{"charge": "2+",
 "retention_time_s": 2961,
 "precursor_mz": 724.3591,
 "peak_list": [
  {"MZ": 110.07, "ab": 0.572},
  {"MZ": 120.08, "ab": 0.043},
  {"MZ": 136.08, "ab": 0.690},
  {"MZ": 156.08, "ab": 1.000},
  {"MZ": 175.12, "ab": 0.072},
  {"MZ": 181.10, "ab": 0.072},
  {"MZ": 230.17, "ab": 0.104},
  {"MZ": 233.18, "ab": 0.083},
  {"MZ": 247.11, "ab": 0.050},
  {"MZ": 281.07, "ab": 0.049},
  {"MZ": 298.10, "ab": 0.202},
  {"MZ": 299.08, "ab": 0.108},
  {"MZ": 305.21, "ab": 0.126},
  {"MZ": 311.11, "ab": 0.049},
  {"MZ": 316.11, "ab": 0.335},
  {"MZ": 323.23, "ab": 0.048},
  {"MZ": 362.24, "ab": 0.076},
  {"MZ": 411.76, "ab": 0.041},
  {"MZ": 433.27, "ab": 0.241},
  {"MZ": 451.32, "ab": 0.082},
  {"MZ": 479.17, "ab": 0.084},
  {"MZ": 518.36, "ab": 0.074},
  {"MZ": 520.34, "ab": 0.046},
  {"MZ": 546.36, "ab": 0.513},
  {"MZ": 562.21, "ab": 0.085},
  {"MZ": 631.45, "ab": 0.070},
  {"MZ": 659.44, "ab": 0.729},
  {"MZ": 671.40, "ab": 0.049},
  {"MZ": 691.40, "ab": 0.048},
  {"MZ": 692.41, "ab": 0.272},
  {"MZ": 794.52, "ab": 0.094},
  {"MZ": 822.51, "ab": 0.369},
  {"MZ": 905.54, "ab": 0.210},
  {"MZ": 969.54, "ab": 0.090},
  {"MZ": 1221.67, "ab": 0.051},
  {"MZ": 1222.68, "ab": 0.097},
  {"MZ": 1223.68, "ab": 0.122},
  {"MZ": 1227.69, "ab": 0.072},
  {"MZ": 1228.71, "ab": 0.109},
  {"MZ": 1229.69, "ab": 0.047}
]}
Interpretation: [TMTpro]-GALLYM[Oxidation]YC[Carbamidomethyl]H (99%)
Elemental formula: C59[13C]7H99N13[15N]2O17S2; Theoretical neutral mass: 1446.6960 Da; Share of listed intensity explained: 77%; Cleavages seen: 8 of 8; Taxon: Homo sapiens; Precursor neutral mass: 1446.704 Da
Peak labels: immonium H at 110.07; immonium Y at 136.08; y1 at 156.08; y2-H2O at 298.10; cleaved tag at 305.21; int. YM[Oxidation] at 311.11; y2 at 316.11; b1 at 362.24; b2 at 433.27; y3 at 479.17; a3 at 518.36; b3 at 546.36; y4-CH4SO at 562.21; a4 at 631.45; b4 at 659.44; a5 at 794.52; b5 at 822.51; b6-CH4SO at 905.54; b6 at 969.54

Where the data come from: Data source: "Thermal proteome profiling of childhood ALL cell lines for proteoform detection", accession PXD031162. The material is from Homo sapiens. Conditions of this sample: material: cells; health: childhood B cell precursor acute lymphoblastic leukemia; extract: soluble protein after heat treatment; fraction: 55. Digested with trypsin. Acquired on Q Exactive HF with HCD.